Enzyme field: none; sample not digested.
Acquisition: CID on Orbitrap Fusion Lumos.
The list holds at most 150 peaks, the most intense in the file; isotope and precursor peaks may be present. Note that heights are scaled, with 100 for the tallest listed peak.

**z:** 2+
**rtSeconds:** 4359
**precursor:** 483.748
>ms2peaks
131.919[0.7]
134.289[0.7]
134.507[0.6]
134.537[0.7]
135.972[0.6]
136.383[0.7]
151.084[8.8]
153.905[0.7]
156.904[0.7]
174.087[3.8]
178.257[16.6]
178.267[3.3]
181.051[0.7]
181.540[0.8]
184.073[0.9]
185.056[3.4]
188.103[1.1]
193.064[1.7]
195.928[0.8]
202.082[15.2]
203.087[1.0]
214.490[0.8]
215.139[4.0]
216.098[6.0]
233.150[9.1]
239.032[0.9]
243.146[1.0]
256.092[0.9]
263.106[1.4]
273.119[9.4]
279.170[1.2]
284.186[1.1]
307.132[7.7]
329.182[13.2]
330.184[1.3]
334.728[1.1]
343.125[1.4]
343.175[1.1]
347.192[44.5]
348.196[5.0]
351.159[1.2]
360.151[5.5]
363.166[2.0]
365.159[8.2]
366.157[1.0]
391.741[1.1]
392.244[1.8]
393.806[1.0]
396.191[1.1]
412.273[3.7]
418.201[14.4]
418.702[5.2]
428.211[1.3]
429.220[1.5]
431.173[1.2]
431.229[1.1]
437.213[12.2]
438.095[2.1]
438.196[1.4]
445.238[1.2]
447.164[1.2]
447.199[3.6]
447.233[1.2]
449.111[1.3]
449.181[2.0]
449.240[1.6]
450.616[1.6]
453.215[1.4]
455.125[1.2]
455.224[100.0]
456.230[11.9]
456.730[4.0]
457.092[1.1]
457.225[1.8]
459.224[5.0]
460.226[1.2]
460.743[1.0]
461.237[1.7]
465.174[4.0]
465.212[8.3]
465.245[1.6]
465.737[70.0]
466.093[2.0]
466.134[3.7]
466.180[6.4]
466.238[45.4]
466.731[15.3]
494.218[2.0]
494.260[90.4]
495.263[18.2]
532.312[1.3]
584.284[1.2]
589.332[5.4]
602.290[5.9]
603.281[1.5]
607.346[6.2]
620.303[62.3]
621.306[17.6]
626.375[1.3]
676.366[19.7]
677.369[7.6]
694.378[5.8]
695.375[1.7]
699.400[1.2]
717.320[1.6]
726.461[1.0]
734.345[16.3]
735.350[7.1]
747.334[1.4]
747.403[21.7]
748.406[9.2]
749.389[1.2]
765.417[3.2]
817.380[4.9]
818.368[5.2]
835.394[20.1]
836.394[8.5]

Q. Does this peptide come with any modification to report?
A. Nope.

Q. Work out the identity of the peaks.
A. 233.150 is y2, 347.192 is y3, 494.260 is y4, 607.346 is y5, 694.378 is y6, 765.417 is y7, 202.082 is b2, 273.119 is b3, 360.151 is b4, 620.303 is b6, 734.345 is b7, 835.394 is b8, 215.139 is y2-H2O, 329.182 is y3-H2O, 589.332 is y5-H2O, 676.366 is y6-H2O, 747.403 is y7-H2O, 184.073 is b2-H2O, 185.056 is b2-NH3, 256.092 is b3-NH3, 343.125 is b4-NH3, 455.224 is b5-H2O, 602.290 is b6-H2O, 603.281 is b6-NH3, 717.320 is b7-NH3, 817.380 is b8-H2O, 818.368 is b8-NH3, 174.087 is a2, 188.103 is internal NT-CO, 216.098 is internal NT, 363.166 is internal FNT, 203.087 is b2 isotope, 330.184 is y3-H2O isotope, 348.196 is y3 isotope, 456.230 is b5-H2O isotope, 495.263 is y4 isotope, 621.306 is b6 isotope, 677.369 is y6-H2O isotope, 695.375 is y6 isotope, 735.350 is b7 isotope, 748.406 is y7-H2O isotope, 836.394 is b8 isotope

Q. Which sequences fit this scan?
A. NSASIFNTL (high, 99%)

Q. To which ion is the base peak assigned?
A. Identity of m/z 455.224: b5-H2O - the first 5 residues (NSASI), charge 1+ after loss of water.

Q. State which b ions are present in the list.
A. b2, b3, b4, b6, b7 and b8.

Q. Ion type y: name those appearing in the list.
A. y2, y3, y4, y5, y6 and y7.

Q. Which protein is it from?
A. Small G protein signaling modulator 3 (SGSM3, Q96HU1), residues 329 to 337.